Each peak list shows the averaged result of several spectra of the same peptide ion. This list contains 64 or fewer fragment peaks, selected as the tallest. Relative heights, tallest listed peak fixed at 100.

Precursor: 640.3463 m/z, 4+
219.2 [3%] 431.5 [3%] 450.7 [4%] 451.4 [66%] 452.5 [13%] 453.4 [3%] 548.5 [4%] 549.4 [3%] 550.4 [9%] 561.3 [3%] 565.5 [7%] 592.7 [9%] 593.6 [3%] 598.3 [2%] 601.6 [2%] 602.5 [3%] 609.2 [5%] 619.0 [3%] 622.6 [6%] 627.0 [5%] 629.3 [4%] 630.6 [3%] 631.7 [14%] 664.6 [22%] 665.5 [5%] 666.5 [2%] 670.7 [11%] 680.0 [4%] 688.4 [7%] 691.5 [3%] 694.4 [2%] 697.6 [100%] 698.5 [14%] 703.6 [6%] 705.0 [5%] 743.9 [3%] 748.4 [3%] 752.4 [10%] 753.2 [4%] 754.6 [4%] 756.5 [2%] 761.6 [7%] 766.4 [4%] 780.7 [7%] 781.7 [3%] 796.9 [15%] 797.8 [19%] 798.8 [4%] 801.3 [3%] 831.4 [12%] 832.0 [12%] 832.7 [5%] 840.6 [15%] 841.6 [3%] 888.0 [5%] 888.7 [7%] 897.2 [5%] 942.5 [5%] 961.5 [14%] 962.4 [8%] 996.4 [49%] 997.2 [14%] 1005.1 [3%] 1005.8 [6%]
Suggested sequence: (+304.21)-EDYTVMHLDLASLESVK(+304.21)
Reliability: secure
Close rivals: n/a
Modified residues: an iTRAQ 8-plex tag on the N-terminus and an iTRAQ 8-plex tag on K17; Share of listed intensity explained: 35%; Backbone bonds with an ion: 7 of 16; From protein: Protochlorophyllide reductase C, chloroplastic (PORC, O48741); Location: 139-155; Order not shown by the fragments: E1-L10
Peak assignments: 451.4 y1, 452.5 y1 iso1, 550.4 y2, 694.4 b3-H2O, 752.4 b10-H2O^2+, 761.6 b10^2+, 766.4 y4, 796.9 b11^2+, 831.4 b12-H2O^2+, 840.6 b12^2+, 961.5 b14^2+, 996.4 b15-H2O^2+ or y15-H2O^2+

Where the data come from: Sample species: Arabidopsis thaliana. Tandem mass spectra were obtained by CID. Fragment masses are of low resolution, good to about 0.5 m/z.